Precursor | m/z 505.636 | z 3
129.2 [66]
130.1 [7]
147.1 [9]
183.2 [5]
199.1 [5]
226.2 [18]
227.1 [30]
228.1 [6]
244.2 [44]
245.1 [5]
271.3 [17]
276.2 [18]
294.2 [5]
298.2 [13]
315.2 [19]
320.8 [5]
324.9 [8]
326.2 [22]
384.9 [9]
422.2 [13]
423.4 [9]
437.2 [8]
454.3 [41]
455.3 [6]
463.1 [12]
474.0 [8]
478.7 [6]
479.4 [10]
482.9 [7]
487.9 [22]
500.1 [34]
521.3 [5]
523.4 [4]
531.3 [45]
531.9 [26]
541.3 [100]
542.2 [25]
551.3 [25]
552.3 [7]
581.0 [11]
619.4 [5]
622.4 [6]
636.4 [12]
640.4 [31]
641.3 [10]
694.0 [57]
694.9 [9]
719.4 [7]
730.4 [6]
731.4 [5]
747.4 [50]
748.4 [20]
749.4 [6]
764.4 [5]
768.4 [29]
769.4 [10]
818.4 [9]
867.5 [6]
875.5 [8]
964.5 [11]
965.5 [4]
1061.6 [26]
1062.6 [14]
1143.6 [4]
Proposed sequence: KPEVPPVKVPEAPK
P(correct): 99%
Could also be: n/a
PTMs: none
Molecular formula: C71H119N17O19
Theoretical neutral mass: 1513.8868 Da
Matched intensity: 81%
Cleavages seen: 12 of 13
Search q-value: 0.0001
Source protein: Isoform 12 of Titin (TTN, Q8WZ42-12)
Order not shown by the fragments: P10-E11
Peak identities: y1-H2O 129.2, y1 147.1, b2 226.2, y2-NH3 227.1, y2 244.2, y5 2+ 271.3, b5 2+ 276.2, y3-NH3 298.2, y3 315.2, y6 2+ 320.8, b6 2+ 324.9, y7 2+ 384.9, b4-NH3 437.2, b4 454.3, b4 isotope 455.3, y13 3+ 463.1, y9-H2O 2+ 474.0, y9 2+ 482.9, b9 2+ 487.9, y10 2+ 531.3, y5 541.3, y5 isotope 542.2, b5 551.3, b5 isotope 552.3, y11 2+ 581.0, y6-H2O 622.4, b12 2+ or y12-H2O 2+ 636.4, y6 640.4, y6 isotope 641.3, y13 2+ 694.0, b7-NH3 730.4, b7 747.4, b7 isotope 748.4, y7 768.4, y7 isotope 769.4, y8 867.5, b8 875.5, y9 964.5, y9 isotope 965.5, y10 1061.6, y10 isotope 1062.6, y11-NH3 1143.6

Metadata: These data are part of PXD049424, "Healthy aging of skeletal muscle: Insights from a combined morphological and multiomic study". This one is from Homo sapiens. Conditions of this sample: material: skeletal muscle biopsy; clinical group: healthy (no neuromuscular disorder); extract: whole tissue protein lysate, tryptic digest. The peptides come from proteins digested with trypsin. The peptide ions were fragmented by HCD; the mass spectrometer was Orbitrap Fusion Lumos. MS2 resolution: low (0.5 m/z tolerance).